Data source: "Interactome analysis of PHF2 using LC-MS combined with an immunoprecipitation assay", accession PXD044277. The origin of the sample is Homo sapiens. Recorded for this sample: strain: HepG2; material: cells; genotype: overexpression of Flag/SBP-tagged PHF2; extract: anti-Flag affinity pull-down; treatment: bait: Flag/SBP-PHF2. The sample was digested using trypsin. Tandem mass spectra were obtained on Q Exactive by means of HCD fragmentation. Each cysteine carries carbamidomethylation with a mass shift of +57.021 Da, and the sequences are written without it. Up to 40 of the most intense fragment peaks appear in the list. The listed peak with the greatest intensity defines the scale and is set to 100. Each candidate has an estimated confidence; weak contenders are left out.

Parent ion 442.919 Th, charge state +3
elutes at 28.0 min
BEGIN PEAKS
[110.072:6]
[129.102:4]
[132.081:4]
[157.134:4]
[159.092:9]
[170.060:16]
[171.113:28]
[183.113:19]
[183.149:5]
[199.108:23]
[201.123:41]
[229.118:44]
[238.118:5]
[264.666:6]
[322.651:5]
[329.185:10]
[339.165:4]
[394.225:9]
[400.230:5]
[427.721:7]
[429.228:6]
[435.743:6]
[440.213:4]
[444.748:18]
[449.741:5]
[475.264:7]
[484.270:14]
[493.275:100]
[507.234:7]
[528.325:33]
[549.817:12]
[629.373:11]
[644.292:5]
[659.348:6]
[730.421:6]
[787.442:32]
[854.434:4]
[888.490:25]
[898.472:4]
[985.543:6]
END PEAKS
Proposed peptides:
* LDIPTGTTPQRK: 99%
Molecular formula: C57H99N17O19; Bonds covered: 7 of 11; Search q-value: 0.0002; Taxon: Homo sapiens; Precursor neutral mass: 1325.735 Da
Labelled peaks:
y1-H2O	129.102
internal-PT-CO	171.113
internal-PT	199.108
a2	201.123
b2	229.118
y4 2+	264.666
y9 3+	329.185
y7 2+	394.225
y8-H2O 2+	435.743
y8 2+	444.748
y9-H2O 2+	484.270
y9 2+	493.275
y4	528.325
y10 2+	549.817
y5	629.373
y6	730.421
y7	787.442
y8	888.490
y9	985.543